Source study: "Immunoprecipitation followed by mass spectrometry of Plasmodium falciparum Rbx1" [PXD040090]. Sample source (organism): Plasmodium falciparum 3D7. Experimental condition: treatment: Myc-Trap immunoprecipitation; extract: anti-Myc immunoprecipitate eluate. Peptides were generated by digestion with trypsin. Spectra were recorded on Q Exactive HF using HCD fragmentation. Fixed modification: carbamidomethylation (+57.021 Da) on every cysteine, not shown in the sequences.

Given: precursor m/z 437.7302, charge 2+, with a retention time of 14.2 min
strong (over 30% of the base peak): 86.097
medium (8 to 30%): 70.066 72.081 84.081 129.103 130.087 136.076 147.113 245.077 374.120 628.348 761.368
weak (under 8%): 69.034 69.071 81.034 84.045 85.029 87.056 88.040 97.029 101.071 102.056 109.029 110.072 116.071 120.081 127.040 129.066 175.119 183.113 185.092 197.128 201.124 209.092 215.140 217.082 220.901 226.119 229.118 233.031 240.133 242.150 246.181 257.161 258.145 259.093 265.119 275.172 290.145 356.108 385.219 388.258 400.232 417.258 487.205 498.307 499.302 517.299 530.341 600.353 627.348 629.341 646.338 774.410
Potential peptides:
  IDEELQK, firm
PTMs: none | Calculated mass: 873.4444 Da | Intensity explained: 67% | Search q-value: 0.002
Fragment matches:
ion	m/z
imm(L/I)	86.097
y1-H2O	129.103
imm(K-NH3)	84.081
internal DEE	374.120
y1	147.113
y6	761.368
y1-NH3	130.087
internal DE	245.077
y2-NH3	258.145
imm(E-H2O)	84.045
a2	201.124
imm(E)	102.056
y2	275.172
y2-H2O	257.161
b2	229.118
y3	388.258
y5	646.338
b4	487.205
imm(Q)	101.071
internal LQ	242.150
imm(D)	88.040
internal EE	259.093
y4	517.299
internal DE-CO	217.082
internal DEE-H2O	356.108